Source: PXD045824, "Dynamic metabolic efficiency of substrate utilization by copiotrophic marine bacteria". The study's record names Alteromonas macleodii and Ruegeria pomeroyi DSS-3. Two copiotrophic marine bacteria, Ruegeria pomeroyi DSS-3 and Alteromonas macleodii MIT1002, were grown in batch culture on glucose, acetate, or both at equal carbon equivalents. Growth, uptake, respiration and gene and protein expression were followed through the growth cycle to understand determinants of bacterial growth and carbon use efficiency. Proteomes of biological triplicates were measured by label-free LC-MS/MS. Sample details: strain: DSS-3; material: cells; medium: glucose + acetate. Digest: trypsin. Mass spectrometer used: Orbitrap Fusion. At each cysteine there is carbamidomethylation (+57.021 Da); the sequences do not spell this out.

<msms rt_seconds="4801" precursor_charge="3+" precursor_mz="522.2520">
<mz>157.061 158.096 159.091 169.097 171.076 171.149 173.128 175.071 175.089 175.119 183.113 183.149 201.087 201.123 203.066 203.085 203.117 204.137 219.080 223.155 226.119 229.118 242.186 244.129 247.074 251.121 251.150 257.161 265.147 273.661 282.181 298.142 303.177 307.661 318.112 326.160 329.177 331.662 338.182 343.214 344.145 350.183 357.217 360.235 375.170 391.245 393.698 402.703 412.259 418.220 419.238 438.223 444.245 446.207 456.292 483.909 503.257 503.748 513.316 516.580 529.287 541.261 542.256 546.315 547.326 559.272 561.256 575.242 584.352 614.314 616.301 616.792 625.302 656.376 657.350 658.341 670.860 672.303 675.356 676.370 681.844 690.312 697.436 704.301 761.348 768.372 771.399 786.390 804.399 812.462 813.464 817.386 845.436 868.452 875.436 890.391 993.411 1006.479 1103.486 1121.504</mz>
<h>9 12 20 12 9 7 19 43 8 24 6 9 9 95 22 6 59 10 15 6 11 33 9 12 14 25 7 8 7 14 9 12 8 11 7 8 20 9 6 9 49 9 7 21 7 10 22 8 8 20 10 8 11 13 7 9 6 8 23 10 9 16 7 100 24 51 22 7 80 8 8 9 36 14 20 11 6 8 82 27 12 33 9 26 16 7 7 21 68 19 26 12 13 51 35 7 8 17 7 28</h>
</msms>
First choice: DSLKDMAEEWRGK (prob. 99%)
PTMs: none
Elemental formula: C66H105N19O23S
Monoisotopic mass: 1563.7351 Da
Bonds covered: 11 of 12
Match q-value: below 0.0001
Source protein: Elongation factor G (fusA, Q5LMR4)
Protein's organism: Ruegeria pomeroyi
Measured neutral mass: 1563.734 Da
Stretches of unproven order: G12-K13
Peak annotations:
y4: 546.315
int. SL: 201.123
y5: 675.356
y6: 804.399
b5: 559.272
a2: 175.071
y10^2: 625.302
y7: 875.436
b6: 690.312
y9: 1121.504
b2: 203.066
y6-H2O^2: 393.698
y9^2: 561.256
y6-H2O: 786.390
y3: 360.235
y5-H2O: 657.350
y5-H2O^2: 329.177
imm. W: 159.091
int. SL-CO: 173.128
y8: 1006.479
b7: 761.348
b5-H2O: 541.261
int. DM-CO: 219.080
y4^2: 273.661
int. DM: 247.074
int. KDMA: 446.207
y11^2: 681.844
b3-H2O: 298.142
int. KD: 244.129
b4: 444.245
p-NH3^3: 516.580
y2: 204.137
y10-NH3^2: 616.792
y12^3: 483.909
int. LK: 242.186
y4-NH3: 529.287
int. AE: 201.087
y6^2: 402.703
b6-H2O: 672.303
int. MA-CO: 175.089
y10-H2O^2: 616.301
y7^2: 438.223
b8: 890.391
int. KDM: 375.170
y9-H2O: 1103.486
int. DMA: 318.112
y4-NH3^2: 265.147
y5^2: 338.182
int. MA: 203.085
int. SL-H2O: 183.113
Another precursor seems to contribute: DIDIPLAQR (2+), giving y1 175.119, b2 229.118, y2 303.177, b3 344.145, y5 584.352, y6 697.436, y7 812.462